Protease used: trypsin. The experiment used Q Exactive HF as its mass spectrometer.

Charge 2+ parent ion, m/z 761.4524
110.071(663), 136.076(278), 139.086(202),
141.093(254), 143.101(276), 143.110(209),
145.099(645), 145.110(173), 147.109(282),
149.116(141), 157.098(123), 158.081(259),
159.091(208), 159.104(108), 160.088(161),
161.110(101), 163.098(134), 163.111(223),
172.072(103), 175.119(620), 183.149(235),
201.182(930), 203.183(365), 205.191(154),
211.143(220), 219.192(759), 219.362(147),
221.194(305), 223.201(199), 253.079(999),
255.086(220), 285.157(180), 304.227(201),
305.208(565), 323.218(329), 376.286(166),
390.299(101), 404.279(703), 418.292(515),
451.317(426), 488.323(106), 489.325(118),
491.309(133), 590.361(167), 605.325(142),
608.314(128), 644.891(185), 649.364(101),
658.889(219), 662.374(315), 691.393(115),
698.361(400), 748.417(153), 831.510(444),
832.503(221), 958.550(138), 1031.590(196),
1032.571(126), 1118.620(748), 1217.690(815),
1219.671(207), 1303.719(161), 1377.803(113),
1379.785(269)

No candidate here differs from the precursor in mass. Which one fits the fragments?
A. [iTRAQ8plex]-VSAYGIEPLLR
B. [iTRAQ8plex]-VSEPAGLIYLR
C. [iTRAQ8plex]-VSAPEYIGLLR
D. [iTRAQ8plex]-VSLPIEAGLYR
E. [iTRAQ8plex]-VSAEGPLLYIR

Choice E, [iTRAQ8plex]-VSAEGPLLYIR. Per candidate, the matched b and y ions number 5 for A, 6 for B, 5 for C, 5 for D and 9 for E.

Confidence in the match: 0.99
Annotated peaks: [(136.076, "imm Y"), (175.119, "y1"), (376.286, "a1"), (404.279, "b1"), (491.309, "b2"), (691.393, "b4"), (748.417, "b5"), (831.510, "y7"), (958.550, "b7"), (1031.590, "y9"), (1118.620, "y10")]